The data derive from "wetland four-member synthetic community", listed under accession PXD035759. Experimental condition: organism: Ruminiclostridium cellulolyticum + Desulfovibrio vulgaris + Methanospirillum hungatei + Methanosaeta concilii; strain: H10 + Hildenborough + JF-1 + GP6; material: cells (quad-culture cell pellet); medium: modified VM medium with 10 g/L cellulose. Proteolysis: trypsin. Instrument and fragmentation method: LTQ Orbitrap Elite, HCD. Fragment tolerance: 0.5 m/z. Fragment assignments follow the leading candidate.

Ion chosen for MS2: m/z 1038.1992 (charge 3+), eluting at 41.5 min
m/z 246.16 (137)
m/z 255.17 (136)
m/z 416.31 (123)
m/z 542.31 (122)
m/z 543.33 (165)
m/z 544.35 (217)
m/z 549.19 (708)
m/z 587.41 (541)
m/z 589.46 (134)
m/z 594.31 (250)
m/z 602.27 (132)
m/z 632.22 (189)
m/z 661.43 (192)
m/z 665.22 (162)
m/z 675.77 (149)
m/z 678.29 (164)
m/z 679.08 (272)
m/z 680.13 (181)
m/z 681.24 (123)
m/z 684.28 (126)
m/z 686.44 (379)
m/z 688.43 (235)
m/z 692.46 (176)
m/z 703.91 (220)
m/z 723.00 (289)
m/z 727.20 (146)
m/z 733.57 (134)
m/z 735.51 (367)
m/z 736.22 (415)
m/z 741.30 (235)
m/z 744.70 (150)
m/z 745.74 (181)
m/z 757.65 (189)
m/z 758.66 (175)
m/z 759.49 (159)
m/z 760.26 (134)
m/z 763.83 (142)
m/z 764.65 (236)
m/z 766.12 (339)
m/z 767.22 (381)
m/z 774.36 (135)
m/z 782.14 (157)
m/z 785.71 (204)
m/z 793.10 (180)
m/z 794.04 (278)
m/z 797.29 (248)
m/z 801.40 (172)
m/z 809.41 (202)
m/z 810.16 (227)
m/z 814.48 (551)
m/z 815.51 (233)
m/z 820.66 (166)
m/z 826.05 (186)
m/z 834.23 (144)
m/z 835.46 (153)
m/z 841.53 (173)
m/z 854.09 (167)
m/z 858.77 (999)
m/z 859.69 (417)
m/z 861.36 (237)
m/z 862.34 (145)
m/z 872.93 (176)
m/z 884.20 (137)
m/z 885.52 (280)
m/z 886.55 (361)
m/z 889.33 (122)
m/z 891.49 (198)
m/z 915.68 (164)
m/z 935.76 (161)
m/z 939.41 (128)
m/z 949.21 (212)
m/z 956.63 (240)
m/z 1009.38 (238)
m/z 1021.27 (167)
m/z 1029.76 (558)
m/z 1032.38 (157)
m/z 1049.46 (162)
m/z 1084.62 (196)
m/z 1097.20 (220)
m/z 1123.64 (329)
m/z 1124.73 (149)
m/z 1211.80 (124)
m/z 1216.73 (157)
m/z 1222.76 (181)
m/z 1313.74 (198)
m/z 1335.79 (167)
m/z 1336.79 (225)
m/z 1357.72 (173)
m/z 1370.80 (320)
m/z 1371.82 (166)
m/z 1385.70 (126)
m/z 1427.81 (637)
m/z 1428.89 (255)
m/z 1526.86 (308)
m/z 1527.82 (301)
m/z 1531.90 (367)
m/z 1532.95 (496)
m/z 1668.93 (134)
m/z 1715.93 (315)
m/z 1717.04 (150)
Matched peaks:
| m/z | ion |
|---|---|
| 246.16 | y2 |
| 416.31 | y4 |
| 587.41 | y6 |
| 686.44 | y7 |
| 757.65 | y8 |
| 814.48 | y9 |
| 885.52 | y10 |
| 956.63 | y11 |
| 1084.62 | y12 |
| 1313.74 | y15 |
| 1370.80 | y16 |
| 1427.81 | y17 |
| 1526.86 | y18 |
| 763.83 | y18++ |
| 949.21 | y22++ |
| 861.36 | b9 |
| 1216.73 | b13 |
| 794.04 | b17++ |
| 891.49 | b20-H2O++ |
| 815.51 | y9 isotope |
| 862.34 | b9 isotope |
| 1371.82 | y16 isotope |
| 1428.89 | y17 isotope |
| 1527.82 | y18 isotope |
Best candidate: VTSSAADQTGLNAGTIVVGGGGDQAAGAVGNGIVK, almost certain
Precursor error: -1.2 ppm
Protein match: Xylulose kinase (xylB, B8I1T4)
Organism: Ruminiclostridium cellulolyticum
Order taken from the database: V1-T9, G10-A13, G14-V17, G21-D23, G30-N31, G32-I33, V34-K35